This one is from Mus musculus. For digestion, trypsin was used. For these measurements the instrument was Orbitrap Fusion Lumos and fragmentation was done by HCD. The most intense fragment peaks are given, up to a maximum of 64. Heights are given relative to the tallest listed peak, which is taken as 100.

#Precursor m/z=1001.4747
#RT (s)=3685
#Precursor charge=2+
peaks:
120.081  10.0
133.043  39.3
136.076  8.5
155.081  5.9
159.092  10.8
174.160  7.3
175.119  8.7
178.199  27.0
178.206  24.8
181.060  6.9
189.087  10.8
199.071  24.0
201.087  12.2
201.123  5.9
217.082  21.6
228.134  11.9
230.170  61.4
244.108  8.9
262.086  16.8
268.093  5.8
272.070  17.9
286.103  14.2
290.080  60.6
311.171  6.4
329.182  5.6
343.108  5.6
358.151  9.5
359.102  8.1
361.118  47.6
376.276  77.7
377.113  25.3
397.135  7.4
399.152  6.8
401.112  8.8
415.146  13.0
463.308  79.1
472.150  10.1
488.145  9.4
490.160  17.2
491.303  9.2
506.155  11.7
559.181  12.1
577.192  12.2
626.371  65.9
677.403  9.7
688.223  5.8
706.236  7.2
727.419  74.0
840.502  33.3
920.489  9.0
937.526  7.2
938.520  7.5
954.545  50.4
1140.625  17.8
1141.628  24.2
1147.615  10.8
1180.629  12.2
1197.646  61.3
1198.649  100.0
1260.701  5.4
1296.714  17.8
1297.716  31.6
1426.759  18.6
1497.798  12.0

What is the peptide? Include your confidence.
SEC[+57.0215]EAEVGWNLTYSK[+229.1629], probability 99%

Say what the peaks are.
376.276: y1+
463.308: y2+
626.371: y3+
727.419: y4+
840.502: y5+
954.545: y6+
1140.625: y7+
1197.646: y8+
1296.714: y9+
217.082: b2+
377.113: b3+
506.155: b4+
577.192: b5+
706.236: b6+
937.526: y6-NH3+
1180.629: y8-NH3+
199.071: b2-H2O+
359.102: b3-H2O+
488.145: b4-H2O+
559.181: b5-H2O+
688.223: b6-H2O+
189.087: a2+
201.087: internal EA
228.134: internal NL
244.108: internal GW
262.086: internal EC[+57.0215]-CO
272.070: internal EC[+57.0215]-H2O
290.080: internal EC[+57.0215]
311.171: internal NLT-H2O
329.182: internal NLT
343.108: internal C[+57.0215]EA-H2O
358.151: internal GWN
361.118: internal C[+57.0215]EA
490.160: internal EC[+57.0215]EA
133.043: C(cam) immonium
136.076: Y immonium
159.092: W immonium
230.170: tag ion
1141.628: y7+ 13C

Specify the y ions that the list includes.
y1, y2, y3, y4, y5, y6, y7, y8 and y9.

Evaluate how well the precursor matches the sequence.
Error -0.2 ppm vs. calculated m/z 1001.4749.

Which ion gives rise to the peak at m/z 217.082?
m/z 217.082 is labelled b2+, which refers to the first 2 residues (SE), charge 1+.

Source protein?
START domain-containing protein 10 (Stard10, Q9JMD3), residues 35 to 49.